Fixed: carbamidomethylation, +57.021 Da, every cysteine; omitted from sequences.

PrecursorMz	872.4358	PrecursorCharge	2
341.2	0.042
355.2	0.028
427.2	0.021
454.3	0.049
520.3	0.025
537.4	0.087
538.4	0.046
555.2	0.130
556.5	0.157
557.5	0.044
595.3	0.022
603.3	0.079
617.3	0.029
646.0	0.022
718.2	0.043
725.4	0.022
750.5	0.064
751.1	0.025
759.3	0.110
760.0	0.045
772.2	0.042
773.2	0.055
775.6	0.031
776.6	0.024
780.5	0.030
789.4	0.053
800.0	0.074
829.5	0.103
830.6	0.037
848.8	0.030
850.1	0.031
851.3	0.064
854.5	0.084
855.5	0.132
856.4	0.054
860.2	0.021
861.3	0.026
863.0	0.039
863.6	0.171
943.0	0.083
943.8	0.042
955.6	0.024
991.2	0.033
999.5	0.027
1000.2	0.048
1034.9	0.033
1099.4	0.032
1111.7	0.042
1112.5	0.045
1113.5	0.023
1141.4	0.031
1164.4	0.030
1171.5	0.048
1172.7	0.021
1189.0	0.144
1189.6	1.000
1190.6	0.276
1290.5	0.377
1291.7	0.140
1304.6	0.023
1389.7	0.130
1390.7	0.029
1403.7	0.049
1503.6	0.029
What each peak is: 341.2 -> y2, 603.3 -> y4, 789.4 -> y6, 1189.6 -> y10, 595.3 -> y10++, 1290.5 -> y11, 646.0 -> y11++, 1389.7 -> y12, 759.3 -> y13++, 355.2 -> b3, 454.3 -> b4, 555.2 -> b5, 955.6 -> b9, 1304.6 -> b12, 1403.7 -> b13, 1171.5 -> y10-H2O, 537.4 -> b5-H2O, 863.6 -> p-H2O++, 1190.6 -> y10 isotope, 1291.7 -> y11 isotope, 1390.7 -> y12 isotope
Putative peptide: LLQVTPTDSGEYVCR[Label:13C(6)]
Certainty: 99%
Could also be: none in contention
Molecular formula: C68[13C]6H120N20O26S | Intensity explained: 58% | Bond coverage: 8 of 14 | Source protein: Basement membrane-specific heparan sulfate proteoglycan core protein (Hspg2, E9PZ16) | Protein positions: 2488-2502 | Taxon: Mus musculus | Precursor neutral mass: 1742.857 Da | Order taken from the database: P6-S9, G10-E11, C14-R15

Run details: The specimen is from Mus musculus. Recorded for this sample: strain: TtT/GF; material: cultured cells; silac mix: vehicle (light) and TGFβ (heavy); fraction: fraction 4. Proteins were proteolysed with trypsin. Mass spectrometer: LTQ Orbitrap. Fragment m/z values are accurate only to about 0.5.